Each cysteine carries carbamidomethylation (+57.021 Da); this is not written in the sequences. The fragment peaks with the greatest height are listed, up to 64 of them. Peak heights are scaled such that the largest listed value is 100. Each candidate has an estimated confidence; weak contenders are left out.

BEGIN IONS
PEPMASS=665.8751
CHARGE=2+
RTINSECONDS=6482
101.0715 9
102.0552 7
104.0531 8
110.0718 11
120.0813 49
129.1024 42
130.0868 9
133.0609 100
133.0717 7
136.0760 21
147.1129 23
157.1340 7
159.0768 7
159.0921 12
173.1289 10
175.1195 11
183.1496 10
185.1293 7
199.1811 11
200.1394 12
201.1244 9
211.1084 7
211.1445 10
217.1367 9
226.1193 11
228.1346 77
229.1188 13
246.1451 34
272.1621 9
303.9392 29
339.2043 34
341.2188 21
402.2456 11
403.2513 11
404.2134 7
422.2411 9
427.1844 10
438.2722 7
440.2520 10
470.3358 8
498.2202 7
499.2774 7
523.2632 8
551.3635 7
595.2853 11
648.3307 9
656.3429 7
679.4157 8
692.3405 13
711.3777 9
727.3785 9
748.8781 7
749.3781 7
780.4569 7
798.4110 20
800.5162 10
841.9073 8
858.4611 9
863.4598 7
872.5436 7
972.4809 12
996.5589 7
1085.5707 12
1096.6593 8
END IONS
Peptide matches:
1. INLPIQTFSALN (secure)
Chemical formula: C61H99N15O18
Bond coverage: 8 of 11
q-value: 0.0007
From protein: Desmin (Des, P31001)
Peptide ends: one end was not made by the enzyme
Labelled peaks: 133.0609 -> y1 | 246.1451 -> y2 | 404.2134 -> y4 | 228.1346 -> b2 | 341.2188 -> b3 | 438.2722 -> b4 | 679.4157 -> b6 | 780.4569 -> b7 | 229.1188 -> y2-17 | 211.1084 -> b2-17 | 996.5589 -> b9-18 | 200.1394 -> a2 | 272.1621 -> SAL internal | 339.2043 -> PIQ internal | 440.2520 -> PIQT internal | 101.0715 -> immonium Q | 120.0813 -> immonium F

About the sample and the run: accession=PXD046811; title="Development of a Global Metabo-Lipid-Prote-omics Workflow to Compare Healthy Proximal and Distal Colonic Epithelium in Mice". The sample material stems from Mus musculus. Sample conditions: genotype: wild type; health: healthy. The proteins had been digested by trypsin. Spectra were acquired by HCD fragmentation; the instrument was Q Exactive HF-X.